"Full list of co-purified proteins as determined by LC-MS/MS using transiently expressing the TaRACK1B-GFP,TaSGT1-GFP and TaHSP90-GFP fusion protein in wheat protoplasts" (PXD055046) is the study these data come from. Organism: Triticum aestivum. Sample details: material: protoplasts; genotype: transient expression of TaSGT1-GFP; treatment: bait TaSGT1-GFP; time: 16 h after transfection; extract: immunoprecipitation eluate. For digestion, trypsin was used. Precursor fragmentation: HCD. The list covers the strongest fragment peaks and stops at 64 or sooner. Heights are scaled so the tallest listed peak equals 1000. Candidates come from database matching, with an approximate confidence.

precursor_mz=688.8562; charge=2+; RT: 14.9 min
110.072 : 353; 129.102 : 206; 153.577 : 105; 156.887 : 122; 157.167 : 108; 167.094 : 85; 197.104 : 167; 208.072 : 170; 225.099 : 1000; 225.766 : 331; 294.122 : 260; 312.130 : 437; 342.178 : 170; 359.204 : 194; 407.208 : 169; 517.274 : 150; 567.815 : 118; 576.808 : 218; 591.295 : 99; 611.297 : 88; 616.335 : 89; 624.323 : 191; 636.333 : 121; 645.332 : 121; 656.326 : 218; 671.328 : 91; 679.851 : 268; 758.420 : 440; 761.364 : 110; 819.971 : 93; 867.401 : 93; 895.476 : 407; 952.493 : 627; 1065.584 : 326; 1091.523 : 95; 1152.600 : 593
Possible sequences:
#1 SHSLGHAAVSAPSR	near certain
PTMs: none; Share of listed intensity explained: 75%; Observed mass: 1375.698 Da
Matched peaks:
225.10: b2
952.49: y10
1152.60: y12
758.42: y8
312.13: b3
895.48: y9
110.07: imm H
1065.58: y11
679.85: precursor-H2O^2
294.12: b3-H2O
576.81: y12^2
359.20: y3
342.18: y3-NH3
407.21: b4-H2O
197.10: a2
517.27: y5
645.33: y13^2
636.33: y13-H2O^2
567.82: y12-H2O^2
761.36: b8
616.34: y6